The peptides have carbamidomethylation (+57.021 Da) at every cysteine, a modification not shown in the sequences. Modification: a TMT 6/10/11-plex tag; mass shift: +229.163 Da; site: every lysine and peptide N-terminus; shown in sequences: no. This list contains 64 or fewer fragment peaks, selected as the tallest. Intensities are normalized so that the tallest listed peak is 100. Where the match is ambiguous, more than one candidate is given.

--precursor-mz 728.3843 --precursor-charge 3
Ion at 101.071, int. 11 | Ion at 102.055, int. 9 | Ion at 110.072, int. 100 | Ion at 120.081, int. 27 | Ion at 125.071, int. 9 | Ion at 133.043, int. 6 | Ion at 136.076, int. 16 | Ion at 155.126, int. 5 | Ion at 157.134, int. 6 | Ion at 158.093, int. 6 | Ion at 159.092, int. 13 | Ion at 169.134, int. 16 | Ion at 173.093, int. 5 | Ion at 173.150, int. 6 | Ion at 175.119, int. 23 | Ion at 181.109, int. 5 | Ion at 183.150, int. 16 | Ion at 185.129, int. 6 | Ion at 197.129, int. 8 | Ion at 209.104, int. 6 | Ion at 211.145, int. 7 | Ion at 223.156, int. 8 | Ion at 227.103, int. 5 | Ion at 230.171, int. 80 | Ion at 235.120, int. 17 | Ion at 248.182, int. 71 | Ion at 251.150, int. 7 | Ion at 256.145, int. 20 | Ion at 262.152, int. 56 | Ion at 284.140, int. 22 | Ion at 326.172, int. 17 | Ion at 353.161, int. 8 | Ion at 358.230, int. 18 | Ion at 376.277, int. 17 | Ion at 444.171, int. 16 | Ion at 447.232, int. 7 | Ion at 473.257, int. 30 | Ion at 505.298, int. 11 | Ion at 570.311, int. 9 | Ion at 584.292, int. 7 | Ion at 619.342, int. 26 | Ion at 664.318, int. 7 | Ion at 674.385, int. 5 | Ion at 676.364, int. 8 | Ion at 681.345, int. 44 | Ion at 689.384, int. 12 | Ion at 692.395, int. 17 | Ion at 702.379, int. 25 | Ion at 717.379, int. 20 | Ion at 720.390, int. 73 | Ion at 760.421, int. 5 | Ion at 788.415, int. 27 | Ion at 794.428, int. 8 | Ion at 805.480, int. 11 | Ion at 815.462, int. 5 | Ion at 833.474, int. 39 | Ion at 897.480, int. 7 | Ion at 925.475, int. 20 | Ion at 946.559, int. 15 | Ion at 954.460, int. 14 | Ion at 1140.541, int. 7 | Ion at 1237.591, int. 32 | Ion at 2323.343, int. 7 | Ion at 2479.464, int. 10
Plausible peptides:
1. QFNTLIPWCLPHTGNR, probability 0.99
Calculated monoisotopic mass: 2182.1309 Da
Explained intensity: 62%
Cleavages seen: 13 of 15
Precursor neutral mass: 2182.131 Da
Order not shown by the fragments: T13-N15
Peak annotations:
Ion at 101.071, int. 11 (imm(Q)) | Ion at 102.055, int. 9 (n/a) | Ion at 110.072, int. 100 (imm(H)) | Ion at 120.081, int. 27 (imm(F)) | Ion at 125.071, int. 9 (n/a) | Ion at 133.043, int. 6 (imm(C(cam))) | Ion at 136.076, int. 16 (n/a) | Ion at 155.126, int. 5 (n/a) | Ion at 157.134, int. 6 (n/a) | Ion at 158.093, int. 6 (y1-NH3) | Ion at 159.092, int. 13 (imm(W)) | Ion at 169.134, int. 16 (n/a) | Ion at 173.093, int. 5 (n/a) | Ion at 173.150, int. 6 (n/a) | Ion at 175.119, int. 23 (y1) | Ion at 181.109, int. 5 (n/a) | Ion at 183.150, int. 16 (int(IP-CO)) | Ion at 185.129, int. 6 (n/a) | Ion at 197.129, int. 8 (n/a) | Ion at 209.104, int. 6 (n/a) | Ion at 211.145, int. 7 (int(IP)) | Ion at 223.156, int. 8 (n/a) | Ion at 227.103, int. 5 (n/a) | Ion at 230.171, int. 80 (intact tag) | Ion at 235.120, int. 17 (int(PH)) | Ion at 248.182, int. 71 (n/a) | Ion at 251.150, int. 7 (n/a) | Ion at 256.145, int. 20 (int(PW-CO)) | Ion at 262.152, int. 56 (n/a) | Ion at 284.140, int. 22 (int(PW)) | Ion at 326.172, int. 17 (n/a) | Ion at 353.161, int. 8 (n/a) | Ion at 358.230, int. 18 (b1) | Ion at 376.277, int. 17 (n/a) | Ion at 444.171, int. 16 (int(PWC)) | Ion at 447.232, int. 7 (y4) | Ion at 473.257, int. 30 (n/a) | Ion at 505.298, int. 11 (b2) | Ion at 570.311, int. 9 (n/a) | Ion at 584.292, int. 7 (y5) | Ion at 619.342, int. 26 (b3) | Ion at 664.318, int. 7 (y6-NH3) | Ion at 674.385, int. 5 (n/a) | Ion at 676.364, int. 8 (n/a) | Ion at 681.345, int. 44 (y6) | Ion at 689.384, int. 12 (n/a) | Ion at 692.395, int. 17 (a4) | Ion at 702.379, int. 25 (b4-H2O) | Ion at 717.379, int. 20 (n/a) | Ion at 720.390, int. 73 (b4) | Ion at 760.421, int. 5 (n/a) | Ion at 788.415, int. 27 (n/a) | Ion at 794.428, int. 8 (y7) | Ion at 805.480, int. 11 (a5) | Ion at 815.462, int. 5 (b5-H2O) | Ion at 833.474, int. 39 (b5) | Ion at 897.480, int. 7 (n/a) | Ion at 925.475, int. 20 (n/a) | Ion at 946.559, int. 15 (b6) | Ion at 954.460, int. 14 (y8) | Ion at 1140.541, int. 7 (y9) | Ion at 1237.591, int. 32 (y10) | Ion at 2323.343, int. 7 (n/a) | Ion at 2479.464, int. 10 (n/a)

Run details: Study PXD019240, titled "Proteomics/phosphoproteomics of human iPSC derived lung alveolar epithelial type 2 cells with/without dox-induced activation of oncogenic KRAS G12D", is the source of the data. Species: Homo sapiens. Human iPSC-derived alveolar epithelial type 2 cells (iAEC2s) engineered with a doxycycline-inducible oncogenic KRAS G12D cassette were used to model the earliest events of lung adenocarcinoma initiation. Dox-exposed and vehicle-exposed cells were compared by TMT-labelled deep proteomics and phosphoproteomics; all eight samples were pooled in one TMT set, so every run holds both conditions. Digestion protease: trypsin. Instrument: Q Exactive HF-X. Charge deconvolution was applied to those fragments whose charge was readable.